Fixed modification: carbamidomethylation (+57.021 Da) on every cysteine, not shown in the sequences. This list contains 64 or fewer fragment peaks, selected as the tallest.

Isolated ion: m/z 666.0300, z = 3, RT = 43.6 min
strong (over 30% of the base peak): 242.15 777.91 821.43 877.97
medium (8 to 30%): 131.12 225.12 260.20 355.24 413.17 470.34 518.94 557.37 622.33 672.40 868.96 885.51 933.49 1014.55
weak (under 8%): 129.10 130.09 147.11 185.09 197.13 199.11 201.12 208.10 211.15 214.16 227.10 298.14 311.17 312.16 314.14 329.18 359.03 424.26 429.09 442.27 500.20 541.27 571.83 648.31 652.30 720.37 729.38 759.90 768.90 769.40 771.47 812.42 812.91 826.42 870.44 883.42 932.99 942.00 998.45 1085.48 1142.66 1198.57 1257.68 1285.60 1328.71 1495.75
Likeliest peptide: IQLSPEADKENVDSPLLK
Posterior probability: 0.99
Next best: none
Molecular formula: C87H146N22O31
Monoisotopic mass: 1995.0524 Da
Share of listed intensity explained: 86%
Source protein: G2 and S phase-expressed protein 1 (GTSE1, Q9NYZ3)
Position in protein: 721-738
Protein's organism: Homo sapiens
Matched peaks:
- 129.10: y1-H2O+
- 130.09: y1-NH3+
- 147.11: y1+
- 185.09: int SP
- 199.11: int PE-CO
- 201.12: int LS
- 211.15: int PL
- 214.16: a2+
- 225.12: b2-NH3+
- 227.10: int PE
- 242.15: b2+
- 260.20: y2+
- 298.14: int PEA
- 311.17: int QLS-H2O
- 314.14: int SPE
- 329.18: int QLS
- 355.24: b3+
- 413.17: int PEAD
- 424.26: b4-H2O+
- 442.27: b4+
- 470.34: y4+
- 541.27: int PEADK
- 557.37: y5+
- 571.83: y10++
- 672.40: y6+
- 720.37: y13-H2O++
- 729.38: y13++
- 768.90: y14-H2O++
- 769.40: y14-NH3++
- 771.47: y7+
- 777.91: y14++
- 812.42: y15-H2O++
- 812.91: y15-NH3++
- 821.43: y15++
- 868.96: y16-H2O++
- 877.97: y16++
- 885.51: y8+
- 932.99: y17-H2O++
- 933.49: y17-NH3++
- 942.00: y17++
- 1014.55: y9+
- 1142.66: y10+
- 1257.68: y11+
- 1328.71: y12+

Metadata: Origin (species): Homo sapiens. The experiment used HCD for fragmentation.